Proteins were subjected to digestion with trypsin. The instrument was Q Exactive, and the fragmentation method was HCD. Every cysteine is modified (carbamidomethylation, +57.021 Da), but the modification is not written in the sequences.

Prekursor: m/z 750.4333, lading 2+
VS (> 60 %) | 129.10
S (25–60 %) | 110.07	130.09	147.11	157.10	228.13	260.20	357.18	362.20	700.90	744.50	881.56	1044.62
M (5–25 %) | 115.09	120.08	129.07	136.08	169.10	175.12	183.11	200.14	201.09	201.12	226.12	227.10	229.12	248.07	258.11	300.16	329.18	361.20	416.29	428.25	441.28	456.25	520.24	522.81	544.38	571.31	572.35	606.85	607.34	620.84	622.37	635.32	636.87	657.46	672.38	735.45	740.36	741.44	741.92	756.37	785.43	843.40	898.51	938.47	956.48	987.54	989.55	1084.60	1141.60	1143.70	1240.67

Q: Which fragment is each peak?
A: 129.10: a2; 357.18: b4; 147.11: y1; 881.56: y8; 1044.62: y9; 110.07: immonium H; 744.50: y7; 260.20: y2; 157.10: b2; 228.13: b3; 130.09: y1-17; 700.90: y13^2; 258.11: internal GAE; 1240.67: b12; 416.29: y4; 329.18: a4; 572.35: y10^2; 1141.60: b11; 456.25: b5; 201.09: internal AE; 571.31: b11^2; 428.25: a5; 620.84: b12^2; 636.87: y11^2; 672.38: y12^2; 756.37: b7; 544.38: y5; 136.08: immonium Y; 229.12: internal EV; 129.07: internal GA; 522.81: y9^2; 300.16: internal AEV; 200.14: a3; 843.40: b8; 183.11: internal SL-18; 657.46: y6; 956.48: b9; 741.92: precursor-17^2; 441.28: y8^2; 938.47: b9-18; 201.12: internal SL

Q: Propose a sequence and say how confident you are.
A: VGAEVYHSLKGVIK (prob. 99%)

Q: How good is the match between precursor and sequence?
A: The m/z calculates to 750.4327, so the error is +0.9 ppm.